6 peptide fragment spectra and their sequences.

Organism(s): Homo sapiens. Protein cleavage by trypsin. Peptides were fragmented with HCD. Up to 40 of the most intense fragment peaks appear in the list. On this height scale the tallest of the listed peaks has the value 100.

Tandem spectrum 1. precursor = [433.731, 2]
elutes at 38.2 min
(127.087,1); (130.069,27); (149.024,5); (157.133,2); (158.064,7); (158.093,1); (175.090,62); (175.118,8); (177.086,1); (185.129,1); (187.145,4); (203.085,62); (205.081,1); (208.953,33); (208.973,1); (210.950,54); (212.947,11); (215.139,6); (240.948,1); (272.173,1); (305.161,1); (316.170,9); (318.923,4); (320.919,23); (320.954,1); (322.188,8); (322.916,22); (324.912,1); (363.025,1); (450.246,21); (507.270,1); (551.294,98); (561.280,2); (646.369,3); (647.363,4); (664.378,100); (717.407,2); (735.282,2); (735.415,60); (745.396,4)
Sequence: MAITQFR [99%]
Mods: none
Share of listed intensity explained: 68%
Neutral mass: 865.447 Da
Residues the ladder does not order: none
Fragment matches: 664.378 (y5), 551.294 (y4), 203.085 (b2), 175.090 (a2), 735.415 (y6), 450.246 (y3), 316.170 (b3), 175.118 (y1), 322.188 (y2), 215.139 (internal IT), 187.145 (internal IT-CO), 646.369 (y5-H2O), 157.133 (internal AI-CO), 717.407 (y6-H2O), 158.093 (y1-NH3), 185.129 (internal AI), 305.161 (y2-NH3)

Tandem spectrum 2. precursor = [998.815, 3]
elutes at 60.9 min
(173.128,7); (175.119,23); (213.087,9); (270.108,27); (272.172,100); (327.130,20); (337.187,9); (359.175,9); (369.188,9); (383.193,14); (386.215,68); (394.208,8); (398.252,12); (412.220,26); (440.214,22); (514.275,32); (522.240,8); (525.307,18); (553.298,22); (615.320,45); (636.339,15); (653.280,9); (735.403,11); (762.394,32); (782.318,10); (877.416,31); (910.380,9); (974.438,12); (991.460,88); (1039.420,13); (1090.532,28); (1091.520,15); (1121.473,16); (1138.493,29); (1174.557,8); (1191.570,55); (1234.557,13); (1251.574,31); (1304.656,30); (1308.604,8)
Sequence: MLNYMEQEVIGPDGIITVNDFTQNPR [99%]
Mods: none
Share of listed intensity explained: 83%
Neutral mass: 2993.423 Da
Residues the ladder does not order: M1-N3, P12-I15
Fragment matches: 272.172 (y2), 991.460 (y8), 386.215 (y3), 1191.570 (y10), 615.320 (y5), 514.275 (y4), 762.394 (y6), 1251.574 (b10), 877.416 (y7), 1304.656 (y11), 1138.493 (b9), 1090.532 (y9), 270.108 (internal GPD), 175.119 (y1), 327.130 (internal GPDG), 1121.473 (b9-NH3), 383.193 (internal IGPD), 1039.420 (b8), 1234.557 (b10-NH3), 974.438 (y8-NH3), 782.318 (b6), 369.188 (y3-NH3), 910.380 (b7), 359.175 (b3), 653.280 (b5), 213.087 (internal PD), 1174.557 (y10-NH3), 1308.604 (b11), 522.240 (b4)

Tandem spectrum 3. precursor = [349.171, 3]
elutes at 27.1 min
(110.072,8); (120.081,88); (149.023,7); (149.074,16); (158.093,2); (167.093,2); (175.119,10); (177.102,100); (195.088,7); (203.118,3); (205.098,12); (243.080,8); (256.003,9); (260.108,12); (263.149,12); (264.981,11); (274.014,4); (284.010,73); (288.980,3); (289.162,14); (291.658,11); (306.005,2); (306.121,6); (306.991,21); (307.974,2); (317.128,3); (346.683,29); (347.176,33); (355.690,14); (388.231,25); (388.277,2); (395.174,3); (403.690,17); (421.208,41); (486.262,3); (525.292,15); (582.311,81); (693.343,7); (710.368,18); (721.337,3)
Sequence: GFMQGHVNR [99%]
Mods: none
Share of listed intensity explained: 70%
Neutral mass: 1044.491 Da
Residues the ladder does not order: G1-F2
Fragment matches: 177.102 (a2), 120.081 (imm. F), 582.311 (y5), 421.208 (y7^2), 347.176 (y6-NH3^2), 388.231 (y3), 710.368 (y6), 525.292 (y4), 355.690 (y6^2), 289.162 (y2), 205.098 (b2), 260.108 (internal MQ), 263.149 (y4^2), 291.658 (y5^2), 175.119 (y1), 110.072 (imm. H), 195.088 (internal GH), 693.343 (y6-NH3), 317.128 (internal MQG), 167.093 (internal GH-CO), 158.093 (y1-NH3)

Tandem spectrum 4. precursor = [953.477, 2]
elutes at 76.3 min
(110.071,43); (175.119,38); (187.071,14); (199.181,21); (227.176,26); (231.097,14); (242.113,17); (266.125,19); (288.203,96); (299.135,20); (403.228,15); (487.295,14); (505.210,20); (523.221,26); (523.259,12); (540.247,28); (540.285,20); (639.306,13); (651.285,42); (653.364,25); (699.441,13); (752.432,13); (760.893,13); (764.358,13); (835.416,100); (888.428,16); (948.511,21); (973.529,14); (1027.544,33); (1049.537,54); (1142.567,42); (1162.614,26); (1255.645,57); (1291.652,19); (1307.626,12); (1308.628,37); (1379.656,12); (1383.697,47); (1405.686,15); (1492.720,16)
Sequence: [Acetyl]-AQGSHQIDFQVLHDLR [90%]
Mods: acetylation on the N-terminus
Share of listed intensity explained: 46%
Neutral mass: 1904.939 Da
Residues the ladder does not order: A1-Q2, F9-Q10
Fragment matches: 288.203 (y2), 110.071 (imm. H), 651.285 (b6), 1142.567 (y9), 175.119 (y1), 1027.544 (y8), 523.221 (b5), 653.364 (y5), 540.285 (y4), 299.135 (b3), 505.210 (b5-H2O), 242.113 (b2), 888.428 (y15-NH3^2), 403.228 (y3), 752.432 (y6), 760.893 (y12^2), 764.358 (b7), 523.259 (y4-NH3)

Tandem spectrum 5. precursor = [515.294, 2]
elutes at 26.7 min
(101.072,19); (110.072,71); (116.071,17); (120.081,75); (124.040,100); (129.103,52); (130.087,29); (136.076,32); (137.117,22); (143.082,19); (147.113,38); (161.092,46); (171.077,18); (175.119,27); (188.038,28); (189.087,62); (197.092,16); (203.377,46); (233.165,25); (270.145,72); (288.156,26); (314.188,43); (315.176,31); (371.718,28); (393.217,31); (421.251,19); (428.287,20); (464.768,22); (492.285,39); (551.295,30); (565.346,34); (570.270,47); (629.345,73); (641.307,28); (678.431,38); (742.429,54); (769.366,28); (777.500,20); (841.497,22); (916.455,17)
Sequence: TSVLHVM[Oxidation]VK [99%]
Mods: oxidation on M7
Share of listed intensity explained: 58%
Neutral mass: 1028.573 Da
Residues the ladder does not order: M7-V8
Fragment matches: 629.345 (y5), 270.145 (b3-H2O), 110.072 (imm. H), 189.087 (b2), 742.429 (y6), 129.103 (y1-H2O), 161.092 (a2), 492.285 (y4), 147.113 (y1), 678.431 (y6-CH4SO), 565.346 (y5-CH4SO), 393.217 (y3), 315.176 (y5^2), 130.087 (y1-NH3), 371.718 (y6^2), 288.156 (b3), 464.768 (y8^2), 841.497 (y7), 428.287 (y4-CH4SO), 777.500 (y7-CH4SO), 421.251 (y7^2), 171.077 (b2-H2O)

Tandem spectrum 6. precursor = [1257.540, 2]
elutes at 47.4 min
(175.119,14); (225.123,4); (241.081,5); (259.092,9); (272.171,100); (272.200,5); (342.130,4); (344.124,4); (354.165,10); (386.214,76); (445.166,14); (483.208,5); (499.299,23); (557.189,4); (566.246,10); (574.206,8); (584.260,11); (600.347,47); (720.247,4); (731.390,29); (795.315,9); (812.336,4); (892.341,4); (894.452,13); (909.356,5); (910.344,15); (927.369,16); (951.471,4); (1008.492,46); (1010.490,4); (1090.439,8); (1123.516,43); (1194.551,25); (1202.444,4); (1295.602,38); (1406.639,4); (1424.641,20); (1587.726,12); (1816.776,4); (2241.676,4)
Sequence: [Gln->pyro-Glu]-QLEETNNDYETADGGYMTLNPR [99%]
Mods: cyclisation to pyroglutamate on the N-terminus
Share of listed intensity explained: 94%
Neutral mass: 2513.065 Da
Residues the ladder does not order: Q1-L2
Fragment matches: 272.171 (y2), 386.214 (y3), 600.347 (y5), 1008.492 (y9), 1123.516 (y10), 1295.602 (y12), 731.390 (y6), 1194.551 (y11), 499.299 (y4), 1424.641 (y13), 927.369 (b8), 910.344 (b8-NH3), 445.166 (internal TNND), 175.119 (y1), 894.452 (y7), 1587.726 (y14), 584.260 (b5), 566.246 (b5-H2O), 354.165 (b3), 259.092 (internal EE), 795.315 (b7-NH3), 1090.439 (b9), 241.081 (internal EE-H2O), 483.208 (b4), 909.356 (b8-H2O), 812.336 (b7), 1202.444 (b10-NH3), 951.471 (y8), 1816.776 (y16), 225.123 (b2), 1406.639 (y13-H2O)